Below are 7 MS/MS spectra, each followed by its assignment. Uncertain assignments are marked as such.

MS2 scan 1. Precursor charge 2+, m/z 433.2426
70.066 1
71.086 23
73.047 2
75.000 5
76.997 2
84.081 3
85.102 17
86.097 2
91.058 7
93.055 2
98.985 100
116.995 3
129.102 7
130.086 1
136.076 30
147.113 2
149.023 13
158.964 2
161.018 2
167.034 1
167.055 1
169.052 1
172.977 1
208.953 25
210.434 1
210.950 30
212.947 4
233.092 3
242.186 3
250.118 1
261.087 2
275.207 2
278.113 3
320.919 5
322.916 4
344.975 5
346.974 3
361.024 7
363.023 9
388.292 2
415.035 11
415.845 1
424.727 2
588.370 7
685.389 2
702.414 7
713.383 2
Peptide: YNAELKK
Confidence: probable, 85%
Source protein: ABC uptake transporter, substrate-binding protein (NVIE_024150, A0A060HND3)
Order not fixed by the main ion series: A3-E4
Annotation:
70.066 1 unknown
71.086 23 unknown
73.047 2 unknown
75.000 5 unknown
76.997 2 unknown
84.081 3 imm K-NH3
85.102 17 unknown
86.097 2 imm L/I
91.058 7 unknown
93.055 2 unknown
98.985 100 unknown
116.995 3 unknown
129.102 7 y1-H2O+
130.086 1 y1-NH3+
136.076 30 imm Y
147.113 2 y1+
149.023 13 unknown
158.964 2 unknown
161.018 2 unknown
167.034 1 unknown
167.055 1 unknown
169.052 1 unknown
172.977 1 unknown
208.953 25 unknown
210.434 1 unknown
210.950 30 unknown
212.947 4 unknown
233.092 3 unknown
242.186 3 unknown
250.118 1 a2+
261.087 2 b2-NH3+
275.207 2 y2+
278.113 3 b2+
320.919 5 unknown
322.916 4 unknown
344.975 5 unknown
346.974 3 unknown
361.024 7 unknown
363.023 9 unknown
388.292 2 y3+
415.035 11 unknown
415.845 1 unknown
424.727 2 prec-NH3++
588.370 7 y5+
685.389 2 y6-NH3+
702.414 7 y6+
713.383 2 unknown

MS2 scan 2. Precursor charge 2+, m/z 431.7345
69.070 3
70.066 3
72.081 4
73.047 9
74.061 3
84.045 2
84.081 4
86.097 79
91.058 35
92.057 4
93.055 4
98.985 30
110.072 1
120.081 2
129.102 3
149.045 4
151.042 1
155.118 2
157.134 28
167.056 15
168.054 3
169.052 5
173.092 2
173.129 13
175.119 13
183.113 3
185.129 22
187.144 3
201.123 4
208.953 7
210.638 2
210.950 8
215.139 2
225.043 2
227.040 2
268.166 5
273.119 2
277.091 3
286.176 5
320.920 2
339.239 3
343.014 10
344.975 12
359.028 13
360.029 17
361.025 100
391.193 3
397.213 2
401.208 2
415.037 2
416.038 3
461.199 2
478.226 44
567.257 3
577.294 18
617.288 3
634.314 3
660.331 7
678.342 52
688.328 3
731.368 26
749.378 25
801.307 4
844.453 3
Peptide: IATVSTDR
Confidence: secure, 99%
Source protein: Uncharacterized protein (NVIE_016740, A0A060HS03)
Order not fixed by the main ion series: T6-D7
Annotation:
69.070 3 unknown
70.066 3 unknown
72.081 4 imm V
73.047 9 unknown
74.061 3 imm T
84.045 2 unknown
84.081 4 unknown
86.097 79 imm L/I
91.058 35 unknown
92.057 4 unknown
93.055 4 unknown
98.985 30 unknown
110.072 1 unknown
120.081 2 unknown
129.102 3 unknown
149.045 4 unknown
151.042 1 unknown
155.118 2 unknown
157.134 28 a2+
167.056 15 unknown
168.054 3 unknown
169.052 5 unknown
173.092 2 internal-AT
173.129 13 internal-TV-CO
175.119 13 y1+
183.113 3 internal-TV-H2O
185.129 22 b2+
187.144 3 unknown
201.123 4 internal-TV
208.953 7 unknown
210.638 2 unknown
210.950 8 unknown
215.139 2 unknown
225.043 2 unknown
227.040 2 unknown
268.166 5 b3-H2O+
273.119 2 y2-NH3+
277.091 3 unknown
286.176 5 b3+
320.920 2 unknown
339.239 3 unknown
343.014 10 unknown
344.975 12 unknown
359.028 13 unknown
360.029 17 unknown
361.025 100 unknown
391.193 3 y3+
397.213 2 unknown
401.208 2 unknown
415.037 2 unknown
416.038 3 unknown
461.199 2 y4-NH3+
478.226 44 y4+
567.257 3 unknown
577.294 18 y5+
617.288 3 unknown
634.314 3 unknown
660.331 7 y6-H2O+
678.342 52 y6+
688.328 3 unknown
731.368 26 y7-H2O+
749.378 25 y7+
801.307 4 unknown
844.453 3 unknown

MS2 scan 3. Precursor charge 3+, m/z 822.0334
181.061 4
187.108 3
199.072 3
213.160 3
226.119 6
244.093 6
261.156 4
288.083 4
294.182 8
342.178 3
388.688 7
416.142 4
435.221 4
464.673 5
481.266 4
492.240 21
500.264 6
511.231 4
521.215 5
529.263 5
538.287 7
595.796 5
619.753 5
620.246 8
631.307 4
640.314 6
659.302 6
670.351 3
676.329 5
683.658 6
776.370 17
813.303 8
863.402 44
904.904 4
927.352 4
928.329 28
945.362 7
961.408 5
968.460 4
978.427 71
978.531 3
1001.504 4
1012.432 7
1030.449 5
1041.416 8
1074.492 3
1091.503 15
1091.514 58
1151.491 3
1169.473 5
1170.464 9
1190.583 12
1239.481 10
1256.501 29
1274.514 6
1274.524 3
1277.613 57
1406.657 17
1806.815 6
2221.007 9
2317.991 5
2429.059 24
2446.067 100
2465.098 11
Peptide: QN[+0.9840]GDNKGDDIESVLDSHFGSSNK
Confidence: secure, 98%
Source protein: CARDB domain-containing protein (NVIE_028570, A0A060HUM0)
Order not fixed by the main ion series: Q1-N2, G3-D4, N5-K6, G7-D9, H17-F18
Annotation:
181.061 4 unknown
187.108 3 internal-SV
199.072 3 unknown
213.160 3 internal-VL
226.119 6 unknown
244.093 6 b2+
261.156 4 y2+
288.083 4 internal-N[+0.9840]GD
294.182 8 unknown
342.178 3 unknown
388.688 7 y7++
416.142 4 b4+
435.221 4 y4+
464.673 5 b9-NH3++
481.266 4 unknown
492.240 21 y5+
500.264 6 unknown
511.231 4 unknown
521.215 5 b10-NH3++
529.263 5 unknown
538.287 7 unknown
595.796 5 y11++
619.753 5 unknown
620.246 8 unknown
631.307 4 unknown
640.314 6 unknown
659.302 6 unknown
670.351 3 unknown
676.329 5 unknown
683.658 6 unknown
776.370 17 y7+
813.303 8 b8-NH3+
863.402 44 y8+
904.904 4 unknown
927.352 4 b9-H2O+
928.329 28 b9-NH3+
945.362 7 b9+
961.408 5 y9-NH3+
968.460 4 unknown
978.427 71 y9+
978.531 3 unknown
1001.504 4 unknown
1012.432 7 unknown
1030.449 5 unknown
1041.416 8 b10-NH3+
1074.492 3 y10-NH3+
1091.503 15 unknown
1091.514 58 y10+
1151.491 3 unknown
1169.473 5 b11-H2O+
1170.464 9 b11-NH3+
1190.583 12 y11+
1239.481 10 unknown
1256.501 29 b12-H2O+
1274.514 6 b12+
1274.524 3 unknown
1277.613 57 y12+
1406.657 17 y13+
1806.815 6 y17+
2221.007 9 y21+
2317.991 5 b22+
2429.059 24 unknown
2446.067 100 unknown
2465.098 11 unknown

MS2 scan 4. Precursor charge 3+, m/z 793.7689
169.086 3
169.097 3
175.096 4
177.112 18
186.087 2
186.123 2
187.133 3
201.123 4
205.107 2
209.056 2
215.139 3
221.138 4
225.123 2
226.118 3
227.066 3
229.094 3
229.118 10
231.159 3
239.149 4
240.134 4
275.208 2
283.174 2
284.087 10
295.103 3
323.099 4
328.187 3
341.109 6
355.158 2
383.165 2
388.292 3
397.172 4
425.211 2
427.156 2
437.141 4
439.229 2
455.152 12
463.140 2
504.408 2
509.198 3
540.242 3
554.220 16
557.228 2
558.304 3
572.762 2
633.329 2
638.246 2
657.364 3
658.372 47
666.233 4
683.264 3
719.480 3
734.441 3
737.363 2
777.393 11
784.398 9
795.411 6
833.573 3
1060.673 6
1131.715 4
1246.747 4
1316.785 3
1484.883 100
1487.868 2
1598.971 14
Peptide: EN[-17.0265]GGNVEVIPAANADILALFLKK
Confidence: favoured, 75%
Annotation:
169.086 3 unknown
169.097 3 internal-PA
175.096 4 unknown
177.112 18 unknown
186.087 2 internal-AN
186.123 2 unknown
187.133 3 unknown
201.123 4 internal-VE-CO
205.107 2 unknown
209.056 2 b2-H2O+
215.139 3 unknown
221.138 4 unknown
225.123 2 unknown
226.118 3 unknown
227.066 3 b2+
229.094 3 internal-GGN
229.118 10 internal-VE
231.159 3 unknown
239.149 4 unknown
240.134 4 internal-PAA
275.208 2 y2+
283.174 2 unknown
284.087 10 b3+
295.103 3 unknown
323.099 4 b4-H2O+
328.187 3 internal-VEV
341.109 6 b4+
355.158 2 unknown
383.165 2 unknown
388.292 3 y3+
397.172 4 unknown
425.211 2 internal-PAANA
427.156 2 a5+
437.141 4 b5-H2O+
439.229 2 unknown
455.152 12 b5+
463.140 2 unknown
504.408 2 unknown
509.198 3 unknown
540.242 3 internal-PAANAD
554.220 16 b6+
557.228 2 unknown
558.304 3 unknown
572.762 2 unknown
633.329 2 unknown
638.246 2 unknown
657.364 3 unknown
658.372 47 unknown
666.233 4 b7-NH3+
683.264 3 b7+
719.480 3 y6+
734.441 3 unknown
737.363 2 unknown
777.393 11 unknown
784.398 9 unknown
795.411 6 unknown
833.573 3 unknown
1060.673 6 y9+
1131.715 4 y10+
1246.747 4 unknown
1316.785 3 y12+
1484.883 100 y14+
1487.868 2 unknown
1598.971 14 unknown

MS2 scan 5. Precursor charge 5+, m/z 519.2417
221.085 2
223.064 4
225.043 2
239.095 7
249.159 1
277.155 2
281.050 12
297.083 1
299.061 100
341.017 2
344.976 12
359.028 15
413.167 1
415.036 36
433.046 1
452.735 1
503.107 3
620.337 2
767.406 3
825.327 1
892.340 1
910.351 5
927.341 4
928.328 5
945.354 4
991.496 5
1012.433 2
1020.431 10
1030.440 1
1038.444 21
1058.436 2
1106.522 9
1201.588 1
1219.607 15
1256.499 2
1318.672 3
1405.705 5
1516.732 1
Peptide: QN[+0.9840]GDNKGDDIESVLDSHFGSSNKK
Confidence: favoured, 70%
Could also be: QNGDN[+0.9840]KGDDIESVLDSHFGSSNKK (outside chance, 15%); Q[+0.9840]NGDNKGDDIESVLDSHFGSSNKK (outside chance, 5%)
Source protein: CARDB domain-containing protein (NVIE_028570, A0A060HUM0)
Annotation, assuming the first:
221.085 2 unknown
223.064 4 unknown
225.043 2 unknown
239.095 7 unknown
249.159 1 unknown
277.155 2 unknown
281.050 12 unknown
297.083 1 unknown
299.061 100 unknown
341.017 2 unknown
344.976 12 unknown
359.028 15 unknown
413.167 1 unknown
415.036 36 unknown
433.046 1 unknown
452.735 1 y8++
503.107 3 unknown
620.337 2 y6+
767.406 3 y7+
825.327 1 unknown
892.340 1 unknown
910.351 5 unknown
927.341 4 b9-H2O+
928.328 5 b9-NH3+
945.354 4 b9+
991.496 5 y9+
1012.433 2 unknown
1020.431 10 unknown
1030.440 1 a10+
1038.444 21 unknown
1058.436 2 b10+
1106.522 9 y10+
1201.588 1 y11-H2O+
1219.607 15 y11+
1256.499 2 b12-H2O+
1318.672 3 y12+
1405.705 5 y13+
1516.732 1 y14-H2O+

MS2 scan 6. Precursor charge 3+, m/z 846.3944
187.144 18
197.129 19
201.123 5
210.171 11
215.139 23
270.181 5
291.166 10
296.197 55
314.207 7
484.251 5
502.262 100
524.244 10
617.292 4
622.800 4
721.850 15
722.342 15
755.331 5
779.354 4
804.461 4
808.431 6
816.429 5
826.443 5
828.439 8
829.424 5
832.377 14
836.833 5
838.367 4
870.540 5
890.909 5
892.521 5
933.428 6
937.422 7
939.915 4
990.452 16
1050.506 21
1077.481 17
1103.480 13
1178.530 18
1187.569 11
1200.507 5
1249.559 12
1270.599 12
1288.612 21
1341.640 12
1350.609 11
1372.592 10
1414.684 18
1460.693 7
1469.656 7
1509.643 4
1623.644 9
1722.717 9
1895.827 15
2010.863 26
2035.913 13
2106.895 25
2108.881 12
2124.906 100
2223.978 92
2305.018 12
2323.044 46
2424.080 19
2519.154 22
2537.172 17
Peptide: LTVVNDDSAIHTATSGTGASDPNSGK with a sodium ion in place of a proton (+21.982 Da) (unlocalised)
Confidence: probable, 90%
Source protein: Putative blue (Type 1) copper domain protein (NVIE_027550, A0A060HVG4)
Annotation:
187.144 18 a2+
197.129 19 b2-H2O+
201.123 5 internal-TV
210.171 11 unknown
215.139 23 b2+
270.181 5 unknown
291.166 10 y3+
296.197 55 b3-H2O+
314.207 7 b3+
484.251 5 y5-H2O+
502.262 100 y5+
524.244 10 unknown
617.292 4 y6+
622.800 4 unknown
721.850 15 b14-H2O++
722.342 15 b14-NH3++
755.331 5 unknown
779.354 4 b7+
804.461 4 unknown
808.431 6 unknown
816.429 5 unknown
826.443 5 unknown
828.439 8 unknown
829.424 5 unknown
832.377 14 y9+
836.833 5 unknown
838.367 4 unknown
870.540 5 unknown
890.909 5 unknown
892.521 5 unknown
933.428 6 y10+
937.422 7 b9+
939.915 4 y20-NH3++
990.452 16 y11+
1050.506 21 b10+
1077.481 17 y12+
1103.480 13 y23-H2O++
1178.530 18 y13+
1187.569 11 b11+
1200.507 5 unknown
1249.559 12 y14+
1270.599 12 b12-H2O+
1288.612 21 b12+
1341.640 12 b13-H2O+
1350.609 11 y15+
1372.592 10 unknown
1414.684 18 unknown
1460.693 7 b14+
1469.656 7 y16-H2O+
1509.643 4 unknown
1623.644 9 unknown
1722.717 9 unknown
1895.827 15 y20+
2010.863 26 y21+
2035.913 13 b21+
2106.895 25 y22-H2O+
2108.881 12 unknown
2124.906 100 y22+
2223.978 92 y23+
2305.018 12 y24-H2O+
2323.044 46 y24+
2424.080 19 y25+
2519.154 22 unknown
2537.172 17 prec+

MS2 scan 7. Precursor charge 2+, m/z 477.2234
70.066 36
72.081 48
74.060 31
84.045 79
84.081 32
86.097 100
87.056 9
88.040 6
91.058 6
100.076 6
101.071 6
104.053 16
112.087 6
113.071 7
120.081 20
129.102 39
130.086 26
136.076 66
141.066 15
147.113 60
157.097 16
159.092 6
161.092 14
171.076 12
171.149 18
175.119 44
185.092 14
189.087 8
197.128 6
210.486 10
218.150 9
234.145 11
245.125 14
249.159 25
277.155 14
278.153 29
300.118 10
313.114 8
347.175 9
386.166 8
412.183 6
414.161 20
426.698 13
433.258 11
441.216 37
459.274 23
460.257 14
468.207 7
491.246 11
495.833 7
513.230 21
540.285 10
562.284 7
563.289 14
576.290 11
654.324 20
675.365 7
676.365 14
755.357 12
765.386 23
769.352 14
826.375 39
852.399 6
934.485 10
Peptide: [+26.0157]-TGDNVYMK
Confidence: probable, 85%
Source protein: Uncharacterized protein (NVIE_016740, A0A060HS03)
Order not fixed by the main ion series: none
Annotation:
70.066 36 unknown
72.081 48 imm V
74.060 31 imm T
84.045 79 unknown
84.081 32 imm K-NH3
86.097 100 unknown
87.056 9 imm N
88.040 6 imm D
91.058 6 unknown
100.076 6 a1+
101.071 6 unknown
104.053 16 imm M
112.087 6 unknown
113.071 7 unknown
120.081 20 unknown
129.102 39 y1-H2O+
130.086 26 y1-NH3+
136.076 66 imm Y
141.066 15 unknown
147.113 60 y1+
157.097 16 a2+
159.092 6 unknown
161.092 14 unknown
171.076 12 unknown
171.149 18 unknown
175.119 44 unknown
185.092 14 b2+
189.087 8 unknown
197.128 6 unknown
210.486 10 unknown
218.150 9 unknown
234.145 11 unknown
245.125 14 unknown
249.159 25 unknown
277.155 14 unknown
278.153 29 y2+
300.118 10 b3+
313.114 8 unknown
347.175 9 unknown
386.166 8 a4+
412.183 6 unknown
414.161 20 b4+
426.698 13 unknown
433.258 11 unknown
441.216 37 y3+
459.274 23 unknown
460.257 14 unknown
468.207 7 unknown
491.246 11 unknown
495.833 7 unknown
513.230 21 b5+
540.285 10 y4+
562.284 7 unknown
563.289 14 unknown
576.290 11 unknown
654.324 20 y5+
675.365 7 unknown
676.365 14 unknown
755.357 12 unknown
765.386 23 unknown
769.352 14 y6+
826.375 39 y7+
852.399 6 unknown
934.485 10 unknown

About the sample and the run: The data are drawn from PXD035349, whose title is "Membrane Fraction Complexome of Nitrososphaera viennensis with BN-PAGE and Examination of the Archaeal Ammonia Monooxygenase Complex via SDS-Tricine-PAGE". Taxonomy: Nitrososphaera viennensis EN76. Membrane fractions were isolated by ultracentrifugation, solubilised with DDM and separated by 3-12% BN-PAGE or 15% SDS-Tricine-PAGE. Gel bands were reduced, alkylated and digested with trypsin, chymotrypsin or GluC, then desalted on C18 StageTips. Analysis by nanoLC-MS/MS on a Q Exactive HF-X with HCD. Enzyme used for proteolysis: trypsin. These are deconvoluted peaks, so an ion of higher charge, the precursor included, can appear at its 1+ m/z.